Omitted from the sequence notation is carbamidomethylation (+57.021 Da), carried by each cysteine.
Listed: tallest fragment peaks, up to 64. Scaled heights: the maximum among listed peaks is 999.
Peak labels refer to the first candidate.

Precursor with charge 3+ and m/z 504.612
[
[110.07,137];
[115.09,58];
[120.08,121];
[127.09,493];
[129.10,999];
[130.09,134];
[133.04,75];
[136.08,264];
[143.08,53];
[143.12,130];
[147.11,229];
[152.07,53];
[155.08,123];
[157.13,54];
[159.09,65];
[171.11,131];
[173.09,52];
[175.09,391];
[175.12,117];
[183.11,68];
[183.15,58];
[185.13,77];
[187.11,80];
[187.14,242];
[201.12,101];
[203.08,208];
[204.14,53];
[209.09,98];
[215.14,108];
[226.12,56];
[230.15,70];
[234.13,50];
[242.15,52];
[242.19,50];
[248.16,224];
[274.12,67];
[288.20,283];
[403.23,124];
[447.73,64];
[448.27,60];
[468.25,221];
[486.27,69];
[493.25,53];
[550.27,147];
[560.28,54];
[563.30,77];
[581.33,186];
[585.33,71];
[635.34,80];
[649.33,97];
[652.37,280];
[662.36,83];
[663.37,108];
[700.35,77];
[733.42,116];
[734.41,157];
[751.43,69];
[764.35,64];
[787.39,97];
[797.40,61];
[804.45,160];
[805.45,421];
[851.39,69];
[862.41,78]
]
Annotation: 129.10 y1-H2O; 652.37 y6; 136.08 imm Y; 147.11 y1; 248.16 y2; 468.25 y4; 581.33 y5; 734.41 y7-NH3; 130.09 y1-NH3; 120.08 imm F; 733.42 y7-H2O; 230.15 y2-H2O; 751.43 y7; 226.12 b2-NH3; 242.15 internal ALG
What it could be:
* NKNFKEVALGYTK | very strong
Mods: none
Elemental formula: C69H110N18O20
Calculated monoisotopic mass: 1510.8144 Da
Bond coverage: 6 of 12
Observed mass: 1510.814 Da
Probable co-eluting peptide: LKTGCVSDVM(ox)DLR (3+), giving 175.12 y1; 242.19 b2; 288.20 y2; 403.23 y3; 550.27 y4; 560.28 b5; 649.33 y5

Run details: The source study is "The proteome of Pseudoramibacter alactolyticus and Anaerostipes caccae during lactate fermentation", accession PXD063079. Species in the dataset: Anaerostipes caccae and Pseudoramibacter alactolyticus. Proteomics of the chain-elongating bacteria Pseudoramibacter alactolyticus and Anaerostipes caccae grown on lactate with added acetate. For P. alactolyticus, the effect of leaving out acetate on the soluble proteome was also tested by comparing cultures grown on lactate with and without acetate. The sample: material: cells; time: mid-exponential phase. The digestion used trypsin. The peptide ions were fragmented by HCD; the mass spectrometer was Q Exactive.